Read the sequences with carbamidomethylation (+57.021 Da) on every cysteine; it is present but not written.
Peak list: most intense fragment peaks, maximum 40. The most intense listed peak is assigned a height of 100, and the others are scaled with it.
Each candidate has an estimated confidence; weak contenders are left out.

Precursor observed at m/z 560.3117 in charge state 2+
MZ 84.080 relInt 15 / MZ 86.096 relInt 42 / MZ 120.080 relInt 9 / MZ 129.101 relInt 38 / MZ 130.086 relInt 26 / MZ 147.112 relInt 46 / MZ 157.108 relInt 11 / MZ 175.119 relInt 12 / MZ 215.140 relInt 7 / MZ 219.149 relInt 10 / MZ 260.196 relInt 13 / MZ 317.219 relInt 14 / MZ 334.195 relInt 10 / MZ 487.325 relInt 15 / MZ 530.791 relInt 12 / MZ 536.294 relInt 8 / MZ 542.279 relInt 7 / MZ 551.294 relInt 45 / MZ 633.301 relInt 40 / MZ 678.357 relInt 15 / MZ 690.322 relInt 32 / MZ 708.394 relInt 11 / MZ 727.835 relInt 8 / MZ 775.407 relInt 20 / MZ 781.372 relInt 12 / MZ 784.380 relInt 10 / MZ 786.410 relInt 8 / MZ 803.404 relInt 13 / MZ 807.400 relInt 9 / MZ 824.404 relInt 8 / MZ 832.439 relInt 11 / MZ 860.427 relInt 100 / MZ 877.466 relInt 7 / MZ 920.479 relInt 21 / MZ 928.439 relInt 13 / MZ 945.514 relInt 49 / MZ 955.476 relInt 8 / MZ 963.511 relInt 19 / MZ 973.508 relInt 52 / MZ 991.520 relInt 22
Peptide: KALEFVEAGR 0.99
Chemical formula: C50H82N14O15; Precursor error: +0.4 ppm; Share of listed intensity explained: 25%; Bonds covered: 5 of 9; Order not shown by the fragments: F5-G9
Peak annotations:
MZ 84.080 relInt 15 id immonium K-NH3 / MZ 86.096 relInt 42 id immonium L/I / MZ 120.080 relInt 9 id immonium F / MZ 129.101 relInt 38 id n/a / MZ 130.086 relInt 26 id n/a / MZ 147.112 relInt 46 id n/a / MZ 157.108 relInt 11 id y1-H2O / MZ 175.119 relInt 12 id y1 / MZ 215.140 relInt 7 id n/a / MZ 219.149 relInt 10 id n/a / MZ 260.196 relInt 13 id n/a / MZ 317.219 relInt 14 id n/a / MZ 334.195 relInt 10 id n/a / MZ 487.325 relInt 15 id n/a / MZ 530.791 relInt 12 id n/a / MZ 536.294 relInt 8 id n/a / MZ 542.279 relInt 7 id n/a / MZ 551.294 relInt 45 id n/a / MZ 633.301 relInt 40 id n/a / MZ 678.357 relInt 15 id y6 / MZ 690.322 relInt 32 id n/a / MZ 708.394 relInt 11 id n/a / MZ 727.835 relInt 8 id n/a / MZ 775.407 relInt 20 id n/a / MZ 781.372 relInt 12 id n/a / MZ 784.380 relInt 10 id n/a / MZ 786.410 relInt 8 id n/a / MZ 803.404 relInt 13 id n/a / MZ 807.400 relInt 9 id y7 / MZ 824.404 relInt 8 id n/a / MZ 832.439 relInt 11 id n/a / MZ 860.427 relInt 100 id n/a / MZ 877.466 relInt 7 id n/a / MZ 920.479 relInt 21 id y8 / MZ 928.439 relInt 13 id n/a / MZ 945.514 relInt 49 id n/a / MZ 955.476 relInt 8 id n/a / MZ 963.511 relInt 19 id n/a / MZ 973.508 relInt 52 id y9-H2O / MZ 991.520 relInt 22 id y9

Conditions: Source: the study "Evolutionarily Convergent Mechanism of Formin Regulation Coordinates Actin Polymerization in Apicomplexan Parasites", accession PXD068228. The sample analysed here came from Toxoplasma gondii ME49. The protease used was trypsin. Instrument of acquisition: Orbitrap Eclipse.